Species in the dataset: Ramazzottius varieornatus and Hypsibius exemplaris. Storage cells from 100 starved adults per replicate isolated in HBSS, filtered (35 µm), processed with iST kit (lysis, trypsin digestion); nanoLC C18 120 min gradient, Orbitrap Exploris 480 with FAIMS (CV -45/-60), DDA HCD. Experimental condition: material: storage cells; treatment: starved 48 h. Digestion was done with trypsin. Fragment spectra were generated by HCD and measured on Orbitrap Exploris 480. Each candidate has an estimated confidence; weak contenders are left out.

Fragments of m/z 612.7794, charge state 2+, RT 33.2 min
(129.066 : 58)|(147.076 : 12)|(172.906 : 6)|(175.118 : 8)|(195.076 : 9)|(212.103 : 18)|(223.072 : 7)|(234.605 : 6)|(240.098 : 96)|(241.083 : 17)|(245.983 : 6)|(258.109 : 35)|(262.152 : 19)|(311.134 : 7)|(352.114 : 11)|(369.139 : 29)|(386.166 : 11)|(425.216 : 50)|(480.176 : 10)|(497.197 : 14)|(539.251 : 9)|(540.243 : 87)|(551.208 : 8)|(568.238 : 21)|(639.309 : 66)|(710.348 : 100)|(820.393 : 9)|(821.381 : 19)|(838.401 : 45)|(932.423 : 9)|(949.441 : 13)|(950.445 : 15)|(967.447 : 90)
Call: EQEQAVDYSR
Confidence: secure
Modifications: none
Formula: C50H77N15O21
Monoisotopic mass: 1223.5418 Da
Precursor error: +2.0 ppm
Matched intensity: 82%
Cleavages seen: 8 of 9
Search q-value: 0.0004
Protein: Fibronectin type-III domain-containing protein (BV898_06985, A0A1W0WUQ3)
Residues: 161-170
Protein's organism: Hypsibius exemplaris
Neutral mass: 1223.544 Da
Order not shown by the fragments: E1-Q2
Assigned peaks: y6 = 710.348, b2-H2O = 240.098, y8 = 967.447, y4 = 540.243, y5 = 639.309, y3 = 425.216, y7 = 838.401, b2 = 258.109, b3-H2O = 369.139, b5-H2O = 568.238, y2 = 262.152, y7-NH3 = 821.381, b2-NH3 = 241.083, y8-H2O+i = 950.445, b4-H2O = 497.197, y8-H2O = 949.441, internal-QEQ = 386.166, y9-H2O^2 = 539.251, y7-H2O = 820.393, y1 = 175.118